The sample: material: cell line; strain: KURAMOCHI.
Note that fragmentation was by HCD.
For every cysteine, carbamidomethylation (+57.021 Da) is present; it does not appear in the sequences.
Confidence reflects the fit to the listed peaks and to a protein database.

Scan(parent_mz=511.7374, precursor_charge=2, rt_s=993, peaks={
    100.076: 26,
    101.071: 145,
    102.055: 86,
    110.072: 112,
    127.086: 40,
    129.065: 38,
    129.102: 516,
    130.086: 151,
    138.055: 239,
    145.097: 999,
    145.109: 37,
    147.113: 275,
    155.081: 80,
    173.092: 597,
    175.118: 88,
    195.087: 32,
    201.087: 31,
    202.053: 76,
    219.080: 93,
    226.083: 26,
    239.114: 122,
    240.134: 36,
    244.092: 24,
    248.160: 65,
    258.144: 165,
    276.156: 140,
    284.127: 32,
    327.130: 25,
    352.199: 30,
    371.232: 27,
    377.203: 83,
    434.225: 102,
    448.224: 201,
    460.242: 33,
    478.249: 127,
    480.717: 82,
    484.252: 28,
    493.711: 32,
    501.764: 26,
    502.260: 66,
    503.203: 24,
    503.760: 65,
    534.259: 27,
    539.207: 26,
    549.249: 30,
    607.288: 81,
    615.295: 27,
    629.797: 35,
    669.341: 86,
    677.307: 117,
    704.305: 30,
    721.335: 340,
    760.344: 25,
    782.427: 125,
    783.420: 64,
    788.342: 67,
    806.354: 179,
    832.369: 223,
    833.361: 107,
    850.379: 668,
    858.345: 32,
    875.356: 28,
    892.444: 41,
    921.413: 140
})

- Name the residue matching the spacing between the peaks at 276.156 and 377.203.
  The spacing comes out at 101.047. That corresponds to threonine (T), residue mass 101.048.

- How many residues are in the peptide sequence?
  Number of residues: 9.

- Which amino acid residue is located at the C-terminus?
  Residue: lysine (K).

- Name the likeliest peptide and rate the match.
  TAENETTEK
Posterior probability: 0.99

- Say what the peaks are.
  145.097: a(2); 850.379: y(7); 173.092: b(2); 129.102: y(1)-18; 721.335: y(6); 147.113: y(1); 832.369: y(7)-18; 258.144: y(2)-18; 130.086: y(1)-17; 921.413: y(8); 276.156: y(2); 478.249: y(4); 102.055: imm(E); 377.203: y(3); 607.288: y(5); 155.081: b(2)-18; 460.242: y(4)-18; 858.345: b(8)-18; 284.127: b(3)-18; 201.087: int. AE; 704.305: y(6)-17; 226.083: int. EN-18; 244.092: int. EN

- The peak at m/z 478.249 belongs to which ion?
  It is y(4) at m/z 478.249: the last 4 residues (TTEK), charge 1+.